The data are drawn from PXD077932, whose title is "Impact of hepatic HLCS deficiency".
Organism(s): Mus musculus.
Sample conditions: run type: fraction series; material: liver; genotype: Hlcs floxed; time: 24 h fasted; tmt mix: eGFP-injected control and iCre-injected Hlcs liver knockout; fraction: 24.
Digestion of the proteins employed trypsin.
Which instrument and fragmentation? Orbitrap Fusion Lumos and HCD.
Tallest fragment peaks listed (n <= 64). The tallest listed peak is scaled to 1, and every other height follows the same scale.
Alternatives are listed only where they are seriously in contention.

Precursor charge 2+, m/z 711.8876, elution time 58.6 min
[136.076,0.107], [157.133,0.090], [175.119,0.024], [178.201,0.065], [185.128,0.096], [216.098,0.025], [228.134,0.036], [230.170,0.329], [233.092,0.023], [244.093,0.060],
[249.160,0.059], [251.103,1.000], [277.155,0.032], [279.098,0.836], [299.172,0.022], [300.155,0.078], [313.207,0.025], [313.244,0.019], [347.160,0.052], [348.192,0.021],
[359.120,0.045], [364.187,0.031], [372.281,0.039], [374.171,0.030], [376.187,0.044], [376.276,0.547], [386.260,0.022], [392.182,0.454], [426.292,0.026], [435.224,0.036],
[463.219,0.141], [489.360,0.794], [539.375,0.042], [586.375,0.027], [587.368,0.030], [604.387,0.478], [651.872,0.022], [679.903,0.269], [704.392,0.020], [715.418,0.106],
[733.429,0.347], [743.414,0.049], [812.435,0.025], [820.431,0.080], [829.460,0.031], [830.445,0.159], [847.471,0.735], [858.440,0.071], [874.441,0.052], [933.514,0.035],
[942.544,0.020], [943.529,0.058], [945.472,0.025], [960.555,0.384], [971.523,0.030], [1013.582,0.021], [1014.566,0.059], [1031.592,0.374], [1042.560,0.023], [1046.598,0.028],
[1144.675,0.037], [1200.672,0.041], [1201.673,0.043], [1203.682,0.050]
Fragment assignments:
y1 +K(+229.16) 376.276
y2 +L 489.360
y3 +D 604.387
y4 +E 733.429
y5 +N 847.471
y6 +L 960.555
y7 +A 1031.592
y8 +I 1144.675
b2 +DY 279.098
b3 +I 392.182
b4 +A 463.219
y3-H2O 586.375
y4-H2O 715.418
y5-H2O 829.460
y5-NH3 830.445
y6-H2O 942.544
y6-NH3 943.529
y7-H2O 1013.582
y7-NH3 1014.566
b3-H2O 374.171
a2 251.103
a3 364.187
a4 435.224
internal IA-CO 157.133
internal IA 185.128
internal NE-CO 216.098
internal LN 228.134
internal NE 244.093
internal YI-CO 249.160
internal YI 277.155
internal ALN 299.172
internal YIA 348.192
internal NED 359.120
immonium Y 136.076
intact tag 230.170
Plausible peptides:
1) DYIALNEDLK(+229.16) (50%)
2) DYLALNEDLK(+229.16) (50%)
Mass alone cannot separate the I and L versions.
Neutral mass: 1421.761 Da